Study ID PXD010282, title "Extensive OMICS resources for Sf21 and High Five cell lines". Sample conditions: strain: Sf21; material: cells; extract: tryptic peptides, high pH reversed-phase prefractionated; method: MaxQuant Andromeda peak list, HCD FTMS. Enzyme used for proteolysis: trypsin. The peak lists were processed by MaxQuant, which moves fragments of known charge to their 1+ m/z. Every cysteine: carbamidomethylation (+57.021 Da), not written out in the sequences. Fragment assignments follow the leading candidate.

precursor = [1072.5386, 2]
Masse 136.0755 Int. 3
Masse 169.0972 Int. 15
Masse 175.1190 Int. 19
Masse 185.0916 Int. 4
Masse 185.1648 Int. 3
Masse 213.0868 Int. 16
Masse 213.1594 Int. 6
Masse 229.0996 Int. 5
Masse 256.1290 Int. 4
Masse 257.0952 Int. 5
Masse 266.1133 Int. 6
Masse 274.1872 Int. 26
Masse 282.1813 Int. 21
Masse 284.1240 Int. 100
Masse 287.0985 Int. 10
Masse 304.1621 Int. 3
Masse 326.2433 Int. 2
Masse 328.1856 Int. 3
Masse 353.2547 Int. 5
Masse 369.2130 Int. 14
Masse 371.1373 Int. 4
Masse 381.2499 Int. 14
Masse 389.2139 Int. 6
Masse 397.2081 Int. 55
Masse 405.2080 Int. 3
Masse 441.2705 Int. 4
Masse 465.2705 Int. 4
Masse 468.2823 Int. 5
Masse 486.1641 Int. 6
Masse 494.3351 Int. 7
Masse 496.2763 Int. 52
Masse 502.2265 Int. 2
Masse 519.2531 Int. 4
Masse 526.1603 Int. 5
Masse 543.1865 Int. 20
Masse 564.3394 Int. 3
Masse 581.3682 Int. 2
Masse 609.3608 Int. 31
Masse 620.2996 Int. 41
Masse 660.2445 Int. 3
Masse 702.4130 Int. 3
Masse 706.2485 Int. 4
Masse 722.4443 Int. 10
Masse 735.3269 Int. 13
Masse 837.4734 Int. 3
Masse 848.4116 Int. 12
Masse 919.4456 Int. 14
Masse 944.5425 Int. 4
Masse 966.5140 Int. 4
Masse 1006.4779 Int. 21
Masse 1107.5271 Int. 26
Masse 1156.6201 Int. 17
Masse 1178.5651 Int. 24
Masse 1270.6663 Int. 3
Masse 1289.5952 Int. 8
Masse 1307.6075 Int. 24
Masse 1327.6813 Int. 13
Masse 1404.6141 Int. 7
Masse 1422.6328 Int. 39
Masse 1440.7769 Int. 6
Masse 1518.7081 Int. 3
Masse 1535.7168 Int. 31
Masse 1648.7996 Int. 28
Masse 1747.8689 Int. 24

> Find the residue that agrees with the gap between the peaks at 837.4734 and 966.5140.
Spacing 129.0406 -> glutamate (E), residue mass 129.0426.

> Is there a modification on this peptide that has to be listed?
No, none to report.

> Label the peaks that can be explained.
284.12 = b3, 397.21 = b4, 496.28 = b5, 620.30 = y5, 1422.63 = y13, 1535.72 = y14, 609.36 = b6, 1648.80 = y15, 1107.53 = y10, 1307.61 = y12, 1747.87 = y16, 1178.57 = y11, 282.18 = int(PAI), 1006.48 = y9, 175.12 = y1, 213.09 = b2, 169.10 = int(PA), 369.21 = a4, 919.45 = y8, 381.25 = int(PAIV), 735.33 = y6, 848.41 = y7, 722.44 = b7, 1289.60 = y12-H2O, 494.34 = int(PAIVL), 1404.61 = y13-H2O, 213.16 = int(IV), 266.11 = b3-H2O, 468.28 = a5, 441.27 = int(VLLD), 256.13 = a3, 519.25 = y4, 185.09 = a2, 966.51 = b9, 185.16 = int(IV-CO), 837.47 = b8, 405.21 = y3, 304.16 = y2, 326.24 = int(IVL), 502.23 = y4-NH3, 581.37 = a6

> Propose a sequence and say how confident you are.
DPAIVLLDEATSALDTNTER
Confidence: 99%

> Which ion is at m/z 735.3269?
It is y6 at m/z 735.3269: the last 6 residues (DTNTER), charge 1+.

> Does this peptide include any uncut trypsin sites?
None present.